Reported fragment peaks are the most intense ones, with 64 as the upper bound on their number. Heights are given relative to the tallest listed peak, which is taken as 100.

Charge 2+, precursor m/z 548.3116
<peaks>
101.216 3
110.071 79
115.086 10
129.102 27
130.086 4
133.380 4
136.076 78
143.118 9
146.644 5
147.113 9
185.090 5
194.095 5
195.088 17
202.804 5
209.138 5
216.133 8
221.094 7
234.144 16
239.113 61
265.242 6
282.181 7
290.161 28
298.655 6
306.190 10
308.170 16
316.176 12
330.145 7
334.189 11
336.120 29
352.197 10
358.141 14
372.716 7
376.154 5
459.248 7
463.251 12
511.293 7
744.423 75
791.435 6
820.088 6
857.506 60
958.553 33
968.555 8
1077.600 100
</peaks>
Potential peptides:
- HTLPLASAASK	0.99
PTMs: none | Formula: C48H82N14O15 | Precursor mass error: +0.2 ppm | Neutral mass: 1094.609 Da
Fragment annotation:
ion	m/z
imm H	110.071
y1-H2O	129.102
y1-NH3	130.086
y1	147.113
y2-H2O	216.133
y2	234.144
b2	239.113
internal PLA	282.181
b3-H2O	334.189
b3	352.197
y8²⁺	372.716
y5	463.251
y8	744.423
b8	791.435
y9	857.506
y10	958.553

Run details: The protease used was trypsin. The peptides were measured on Orbitrap Fusion Lumos.